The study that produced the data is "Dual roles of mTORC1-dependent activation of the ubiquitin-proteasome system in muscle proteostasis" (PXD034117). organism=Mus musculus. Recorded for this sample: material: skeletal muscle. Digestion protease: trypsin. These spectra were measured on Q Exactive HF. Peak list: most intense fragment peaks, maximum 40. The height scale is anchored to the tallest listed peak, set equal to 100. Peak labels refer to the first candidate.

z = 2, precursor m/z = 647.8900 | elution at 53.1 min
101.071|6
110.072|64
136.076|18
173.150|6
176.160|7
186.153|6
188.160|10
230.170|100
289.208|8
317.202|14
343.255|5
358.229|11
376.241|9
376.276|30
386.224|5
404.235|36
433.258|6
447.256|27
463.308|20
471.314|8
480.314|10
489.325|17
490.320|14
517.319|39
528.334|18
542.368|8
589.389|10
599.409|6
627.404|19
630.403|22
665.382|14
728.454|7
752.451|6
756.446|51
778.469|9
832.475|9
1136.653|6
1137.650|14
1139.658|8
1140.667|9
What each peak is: tag ion = 230.17, b3 = 517.32, b2 = 404.24, y1 = 376.28, b4 = 630.40, y2 = 463.31, a3 = 489.33, b1 = 317.20, y3 = 665.38, b5 = 832.48, a2 = 376.24, y4 = 778.47, a1 = 289.21, b2-H2O = 386.22
Possible peptides:
1. (tmt)-SSILW(ox)SK(tmt) (0.90)
Calculated monoisotopic mass: 1293.7698 Da | Mass error: -3.4 ppm | Matched intensity: 48% | Bonds covered: 6 of 6 | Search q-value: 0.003 | Source protein: Titin (Ttn, A2ASS6) | Protein positions: 27418-27424 | Taxon: Mus musculus | Precursor neutral mass: 1293.765 Da | Residues the ladder does not order: none